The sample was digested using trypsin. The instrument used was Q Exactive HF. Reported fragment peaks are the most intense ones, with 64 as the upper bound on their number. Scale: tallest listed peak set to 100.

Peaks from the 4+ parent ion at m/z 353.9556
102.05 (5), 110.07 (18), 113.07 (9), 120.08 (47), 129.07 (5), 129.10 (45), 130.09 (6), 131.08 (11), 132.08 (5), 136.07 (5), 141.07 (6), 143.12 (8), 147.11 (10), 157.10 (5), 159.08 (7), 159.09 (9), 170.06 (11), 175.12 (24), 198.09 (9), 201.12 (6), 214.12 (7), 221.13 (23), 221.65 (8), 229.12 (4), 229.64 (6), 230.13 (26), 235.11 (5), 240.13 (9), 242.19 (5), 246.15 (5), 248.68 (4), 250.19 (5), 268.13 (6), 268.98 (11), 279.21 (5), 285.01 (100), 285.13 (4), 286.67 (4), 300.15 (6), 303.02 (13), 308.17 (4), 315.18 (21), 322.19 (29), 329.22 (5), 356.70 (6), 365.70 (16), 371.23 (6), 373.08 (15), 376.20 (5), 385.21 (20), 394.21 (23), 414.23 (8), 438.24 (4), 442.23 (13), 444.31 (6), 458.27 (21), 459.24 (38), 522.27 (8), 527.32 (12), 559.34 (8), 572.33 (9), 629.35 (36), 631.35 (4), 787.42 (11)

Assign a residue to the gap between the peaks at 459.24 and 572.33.
The interval measures 113.09 and matches leucine or isoleucine (L/I), residue mass 113.08.

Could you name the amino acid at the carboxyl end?
The residue is arginine (R).

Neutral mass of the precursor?
By the relation M = (m/z − 1.00728) × 4, M is 1411.793 Da.

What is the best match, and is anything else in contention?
{"LKEVGVGTGLHFR": "99%"}

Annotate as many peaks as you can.
102.05,imm. E
110.07,imm. H
120.08,imm. F
129.10,internal VG-CO
131.08,internal GT-CO
141.07,internal GT-H2O
157.10,internal VG
159.08,internal GT
175.12,y(1)
201.12,internal EV-CO
214.12,internal GVG
229.12,internal EV
230.13,y(3)++
242.19,b(2)
285.13,internal HF
286.67,y(4)++
308.17,internal GLH
315.18,y(5)++
322.19,y(2)
356.70,y(6)-H2O++
365.70,y(6)++
371.23,b(3)
385.21,y(7)-H2O++
394.21,y(7)++
414.23,internal KEVG
459.24,y(3)
527.32,b(5)
572.33,y(4)
629.35,y(5)
787.42,y(7)